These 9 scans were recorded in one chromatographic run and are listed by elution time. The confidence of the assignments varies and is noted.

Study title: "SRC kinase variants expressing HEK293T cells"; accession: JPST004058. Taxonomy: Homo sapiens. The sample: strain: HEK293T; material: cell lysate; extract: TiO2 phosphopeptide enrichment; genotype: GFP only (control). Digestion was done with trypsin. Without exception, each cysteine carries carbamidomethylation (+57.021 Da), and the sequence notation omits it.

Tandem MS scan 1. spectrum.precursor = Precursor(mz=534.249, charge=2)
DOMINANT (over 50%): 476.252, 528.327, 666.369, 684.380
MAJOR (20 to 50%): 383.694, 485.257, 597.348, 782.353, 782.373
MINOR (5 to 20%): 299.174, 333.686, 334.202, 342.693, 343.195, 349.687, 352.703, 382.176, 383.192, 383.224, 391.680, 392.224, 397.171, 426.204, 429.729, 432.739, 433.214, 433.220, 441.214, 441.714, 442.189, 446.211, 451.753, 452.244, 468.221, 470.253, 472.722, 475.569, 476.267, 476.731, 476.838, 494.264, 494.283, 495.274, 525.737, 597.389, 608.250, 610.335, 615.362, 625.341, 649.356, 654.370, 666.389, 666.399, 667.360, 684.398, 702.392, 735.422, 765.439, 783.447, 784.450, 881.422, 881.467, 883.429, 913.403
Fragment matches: 528.327: y(4), 782.353: y(6) +SS[+79.9663], 391.680: y(6)++, 881.422: y(7) +V, 441.214: y(7)++, 476.731: y(8)++ +A, 597.348: y(5)-H3PO4, 299.174: y(5)-H3PO4++, 684.380: y(6)-H3PO4, 342.693: y(6)-H3PO4++, 783.447: y(7)-H3PO4, 392.224: y(7)-H3PO4++, 468.221: y(8)-NH3++, 442.189: b(5)-H3PO4, 485.257: prec-H3PO4++, 525.737: prec-NH3++
Assignment: DAVSS[+79.9663]PQKR
Est. probability: 0.95
Other contenders: n/a
Protein match: RNA polymerase II elongation factor ELL2 (ELL2, O00472)
Position in protein: 312-320
Protein's organism: Homo sapiens

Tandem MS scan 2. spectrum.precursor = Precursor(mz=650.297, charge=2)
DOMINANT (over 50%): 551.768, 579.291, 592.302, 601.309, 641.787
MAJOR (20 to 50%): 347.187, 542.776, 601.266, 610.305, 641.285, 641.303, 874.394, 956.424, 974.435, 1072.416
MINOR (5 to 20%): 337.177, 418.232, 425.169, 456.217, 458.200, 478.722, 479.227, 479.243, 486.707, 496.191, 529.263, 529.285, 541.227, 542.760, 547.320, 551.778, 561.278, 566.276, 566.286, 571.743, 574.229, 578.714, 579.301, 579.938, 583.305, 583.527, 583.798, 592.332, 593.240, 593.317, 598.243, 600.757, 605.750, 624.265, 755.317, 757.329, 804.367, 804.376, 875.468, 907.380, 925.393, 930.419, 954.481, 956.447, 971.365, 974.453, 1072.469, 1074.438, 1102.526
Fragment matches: 347.187: y(3) +EAK, 418.232: y(4) +A, 804.376: y(7) +EEQ, 971.365: y(8) +S[+79.9663], 1072.416: y(9) +T, 600.757: y(10)++ +K, 529.263: y(5)-NH3, 974.435: y(9)-H3PO4, 1102.526: y(10)-H3PO4, 551.768: y(10)-H3PO4++, 601.309: prec-H3PO4++, 641.285: prec-H2O++, 641.787: prec-NH3++
Assignment: VKTS[+79.9663]EEQAEAK
Est. probability: 0.90
Other contenders: VKT[+79.9663]SEEQAEAK, probability 0.05
The fragments leave the site open.
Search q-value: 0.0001
Protein match: Geranylgeranyl transferase type-2 subunit alpha (RABGGTA, Q92696)
Position in protein: 7-17
Protein's organism: Homo sapiens

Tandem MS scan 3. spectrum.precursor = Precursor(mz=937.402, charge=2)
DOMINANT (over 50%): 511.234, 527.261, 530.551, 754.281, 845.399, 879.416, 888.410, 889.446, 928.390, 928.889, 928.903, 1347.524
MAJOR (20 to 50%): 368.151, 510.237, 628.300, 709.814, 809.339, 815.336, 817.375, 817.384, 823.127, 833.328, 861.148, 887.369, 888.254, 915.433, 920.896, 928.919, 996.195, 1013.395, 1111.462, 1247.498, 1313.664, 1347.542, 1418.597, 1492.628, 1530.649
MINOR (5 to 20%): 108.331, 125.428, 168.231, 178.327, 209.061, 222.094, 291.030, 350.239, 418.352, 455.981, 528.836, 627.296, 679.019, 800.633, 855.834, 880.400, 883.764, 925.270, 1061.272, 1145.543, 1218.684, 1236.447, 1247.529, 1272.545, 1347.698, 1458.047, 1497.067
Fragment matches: 1347.542: y(12), 1418.597: y(13) +A, 809.339: y(15)++ +QA, 527.261: b(5), 628.300: b(6) +T, 845.399: y(8)-H3PO4, 1013.395: y(9)-NH3, 368.151: b(3)-NH3, 510.237: b(5)-NH3, 888.410: prec-H3PO4++, 928.390: prec-H2O++, 928.889: prec-NH3++
Assignment: QQQAATSESSQSEAS[+79.9663]VR
Est. probability: 0.45
Other contenders: QQQAATSESSQS[+79.9663]EASVR, probability 0.20; QQQAATSESS[+79.9663]QSEASVR, probability 0.15; anything else, probability 0.20
The fragments leave the site open.

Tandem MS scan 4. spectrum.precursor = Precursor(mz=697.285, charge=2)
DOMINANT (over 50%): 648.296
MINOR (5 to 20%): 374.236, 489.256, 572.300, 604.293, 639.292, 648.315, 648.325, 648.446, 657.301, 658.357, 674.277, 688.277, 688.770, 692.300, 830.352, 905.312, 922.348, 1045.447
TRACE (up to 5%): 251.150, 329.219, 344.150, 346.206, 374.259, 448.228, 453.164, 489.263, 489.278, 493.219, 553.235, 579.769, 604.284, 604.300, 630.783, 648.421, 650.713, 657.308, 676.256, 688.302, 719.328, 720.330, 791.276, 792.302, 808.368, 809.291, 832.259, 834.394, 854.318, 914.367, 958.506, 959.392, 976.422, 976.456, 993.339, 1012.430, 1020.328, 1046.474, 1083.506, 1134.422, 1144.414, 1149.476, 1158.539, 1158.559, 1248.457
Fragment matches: 374.236: y(3) +NLK, 489.263: y(4) +D, 604.293: y(5) +D, 905.312: b(7), 453.164: b(7)++, 1020.328: b(8) +D, 657.308: y(6)-H2O, 692.300: b(6)-H3PO4, 922.348: b(8)-H3PO4, 1149.476: b(10)-H3PO4, 648.296: prec-H3PO4++, 688.277: prec-H2O++, 688.770: prec-NH3++
Assignment: EKT[+79.9663]S[+79.9663]LADDNLK
Est. probability: 0.90
Other contenders: n/a
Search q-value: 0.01
Protein match: Dystonin (DST, Q03001)
Position in protein: 6773-6783
Protein's organism: Homo sapiens

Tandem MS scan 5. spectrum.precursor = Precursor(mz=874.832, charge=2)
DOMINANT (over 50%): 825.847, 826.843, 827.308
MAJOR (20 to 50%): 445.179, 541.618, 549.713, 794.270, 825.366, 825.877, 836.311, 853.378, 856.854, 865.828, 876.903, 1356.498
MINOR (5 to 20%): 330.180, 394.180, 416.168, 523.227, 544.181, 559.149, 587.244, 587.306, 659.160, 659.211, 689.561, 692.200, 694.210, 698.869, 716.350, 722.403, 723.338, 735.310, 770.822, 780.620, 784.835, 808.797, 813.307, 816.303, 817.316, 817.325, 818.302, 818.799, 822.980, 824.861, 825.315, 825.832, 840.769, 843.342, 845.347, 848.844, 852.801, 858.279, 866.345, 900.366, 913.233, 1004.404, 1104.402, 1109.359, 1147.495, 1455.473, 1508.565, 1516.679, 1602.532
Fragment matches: 394.180: y(3) +CSK, 523.227: y(4) +E, 723.338: y(6) +TV, 817.316: y(14)++, 659.211: b(6), 913.233: b(8) +S[+79.9663]S, 1602.532: b(14), 808.797: y(14)-NH3++, 1109.359: b(10)-H2O, 825.847: prec-H3PO4++, 865.828: prec-H2O++
Assignment: DGDM[+15.9949]HSS[+79.9663]SLTVECSK
Est. probability: 0.55
Other contenders: DGDM[+15.9949]HSSS[+79.9663]LTVECSK, probability 0.40; DGDM[+15.9949]HS[+79.9663]SSLTVECSK, probability 0.05
The fragments leave the site open.
Protein match: TP53-binding protein 1 (TP53BP1, Q12888)
Position in protein: 477-491
Protein's organism: Homo sapiens

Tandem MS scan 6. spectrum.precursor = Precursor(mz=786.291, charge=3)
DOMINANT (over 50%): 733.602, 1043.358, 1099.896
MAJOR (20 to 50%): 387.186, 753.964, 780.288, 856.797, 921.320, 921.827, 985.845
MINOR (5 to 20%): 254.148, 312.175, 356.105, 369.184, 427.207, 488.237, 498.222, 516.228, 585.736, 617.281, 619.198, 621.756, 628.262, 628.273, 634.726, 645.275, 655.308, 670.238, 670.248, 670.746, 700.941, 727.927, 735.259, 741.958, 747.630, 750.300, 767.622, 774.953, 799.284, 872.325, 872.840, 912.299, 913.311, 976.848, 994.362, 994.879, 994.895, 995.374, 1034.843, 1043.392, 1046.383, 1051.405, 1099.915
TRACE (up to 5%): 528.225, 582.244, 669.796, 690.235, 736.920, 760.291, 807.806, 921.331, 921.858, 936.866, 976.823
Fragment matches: 312.175: y(2) +HR, 427.207: y(3) +D, 655.308: y(5) +DI, 634.726: y(10)++, 670.248: y(11)++ +A, 799.284: y(13)++ +EE, 856.797: y(14)++ +D, 921.320: y(15)++ +E, 985.845: y(16)++ +E, 1043.358: y(17)++ +D, 1099.896: y(18)++ +L, 733.602: y(18)+++, 387.186: b(4), 516.228: b(5) +E, 645.275: b(6) +E, 760.291: b(7) +D, 528.225: y(9)-H3PO4++, 585.736: y(10)-H3PO4++, 750.300: y(13)-H3PO4++, 807.806: y(14)-H3PO4++, 872.325: y(15)-H3PO4++, 912.299: y(15)-H2O++, 936.866: y(16)-H3PO4++, 976.848: y(16)-H2O++, 994.362: y(17)-H3PO4++, 1034.843: y(17)-NH3++, 254.148: b(3)-H2O, 369.184: b(4)-H2O, 498.222: b(5)-H2O, 488.237: a(5), 617.281: a(6), 780.288: prec-H2O+++, 670.746: y(11)++ 13C, 921.827: y(15)++ 13C
Assignment: GTLDEEDEEADS[+79.9663]DTDDIDHR
Est. probability: 0.70
Other contenders: GTLDEEDEEADSDT[+79.9663]DDIDHR, probability 0.25
The fragments leave the site open.
Protein match: GPN-loop GTPase 1 (GPN1, Q9HCN4)
Position in protein: 327-346
Protein's organism: Homo sapiens

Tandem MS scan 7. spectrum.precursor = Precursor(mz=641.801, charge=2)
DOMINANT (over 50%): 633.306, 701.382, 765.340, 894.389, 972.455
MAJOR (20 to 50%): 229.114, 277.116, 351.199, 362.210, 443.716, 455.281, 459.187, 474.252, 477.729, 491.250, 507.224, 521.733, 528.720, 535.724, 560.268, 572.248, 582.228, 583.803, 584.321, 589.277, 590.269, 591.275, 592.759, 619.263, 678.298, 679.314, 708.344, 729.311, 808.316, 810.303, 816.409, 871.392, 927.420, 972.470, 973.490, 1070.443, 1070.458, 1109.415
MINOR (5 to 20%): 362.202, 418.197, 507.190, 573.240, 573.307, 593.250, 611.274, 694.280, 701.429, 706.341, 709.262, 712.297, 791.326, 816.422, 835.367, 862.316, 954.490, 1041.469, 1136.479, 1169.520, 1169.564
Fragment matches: 362.202: y(3) +NTK, 701.382: y(6) +PEI, 351.199: y(6)++, 816.409: y(7) +D, 1070.443: y(9) +S[+79.9663]S, 535.724: y(9)++, 1169.520: y(10) +V, 582.228: b(5), 808.316: b(7) +PE, 1136.479: b(10) +INT, 443.716: y(8)-NH3++, 972.470: y(9)-H3PO4
Assignment: LVS[+79.9663]SDPEINTK
Est. probability: 0.55
Other contenders: LVSS[+79.9663]DPEINTK, probability 0.45
The fragments leave the site open.
Protein match: Nuclear migration protein nudC (NUDC, Q9Y266)
Position in protein: 257-267
Protein's organism: Homo sapiens

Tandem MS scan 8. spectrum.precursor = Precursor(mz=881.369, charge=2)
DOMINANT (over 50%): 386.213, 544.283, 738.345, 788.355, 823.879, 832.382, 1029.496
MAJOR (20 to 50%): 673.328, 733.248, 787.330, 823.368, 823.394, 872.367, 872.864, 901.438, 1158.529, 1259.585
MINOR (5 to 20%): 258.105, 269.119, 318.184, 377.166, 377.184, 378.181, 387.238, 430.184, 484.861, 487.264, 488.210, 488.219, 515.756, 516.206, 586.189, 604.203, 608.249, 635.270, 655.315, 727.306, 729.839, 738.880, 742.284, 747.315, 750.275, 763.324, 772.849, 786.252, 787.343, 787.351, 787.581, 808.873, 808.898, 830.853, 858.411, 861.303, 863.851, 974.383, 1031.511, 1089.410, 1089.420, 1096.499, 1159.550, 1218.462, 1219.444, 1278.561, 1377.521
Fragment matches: 386.213: y(3) +PNR, 487.264: y(4) +T, 544.283: y(5) +G, 673.328: y(6) +E, 788.355: y(7) +D, 901.438: y(8) +L, 1029.496: y(9) +Q, 1158.529: y(10) +E, 1259.585: y(11) +T, 787.330: y(13)++ +S[+79.9663]F, 830.853: y(14)++ +S, 604.203: b(5), 733.248: b(6) +E, 861.303: b(7) +Q, 974.383: b(8) +L, 1089.410: b(9) +D, 1218.462: b(10) +E, 655.315: y(6)-H2O, 738.345: y(13)-H3PO4++, 258.105: b(3)-H3PO4, 586.189: b(5)-H2O, 635.270: b(6)-H3PO4, 763.324: b(7)-H3PO4, 1278.561: b(12)-H3PO4, 832.382: prec-H3PO4++, 872.367: prec-H2O++, 872.864: prec-NH3++
Assignment: TSS[+79.9663]FTEQLDEGTPNR
Est. probability: 0.90
Other contenders: n/a
Protein match: Golgin subfamily A member 4 (GOLGA4, Q13439)
Position in protein: 39-53
Protein's organism: Homo sapiens

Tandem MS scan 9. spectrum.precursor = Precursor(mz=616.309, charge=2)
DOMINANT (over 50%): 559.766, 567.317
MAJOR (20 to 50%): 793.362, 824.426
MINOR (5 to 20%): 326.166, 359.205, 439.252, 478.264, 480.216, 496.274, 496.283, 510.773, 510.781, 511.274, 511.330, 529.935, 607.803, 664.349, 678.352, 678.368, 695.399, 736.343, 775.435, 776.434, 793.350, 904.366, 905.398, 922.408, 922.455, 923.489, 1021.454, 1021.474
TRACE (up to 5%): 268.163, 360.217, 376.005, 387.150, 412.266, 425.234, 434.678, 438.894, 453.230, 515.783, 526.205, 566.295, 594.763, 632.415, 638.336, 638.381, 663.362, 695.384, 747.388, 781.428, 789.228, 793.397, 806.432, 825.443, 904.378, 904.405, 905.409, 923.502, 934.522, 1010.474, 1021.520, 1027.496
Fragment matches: 359.205: y(3) +PSR, 526.205: y(4) +S[+79.9663], 736.343: y(6) +PL, 793.362: y(7) +G, 922.408: y(8) +E, 1021.474: y(9) +V, 559.766: y(10)++ +P, 439.252: b(4), 496.274: b(5) +G, 695.384: y(7)-H3PO4, 824.426: y(8)-H3PO4, 904.405: y(8)-H2O, 923.489: y(9)-H3PO4, 510.781: y(10)-H3PO4++, 478.264: b(5)-H2O, 775.435: b(8)-H3PO4, 567.317: prec-H3PO4++, 607.803: prec-NH3++, 905.409: y(8)-H2O 13C
Assignment: IPVEGPLS[+79.9663]PSR
Est. probability: 0.98
Other contenders: n/a
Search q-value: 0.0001
Protein match: B-cell CLL/lymphoma 9 protein (BCL9, O00512)
Position in protein: 680-690
Protein's organism: Homo sapiens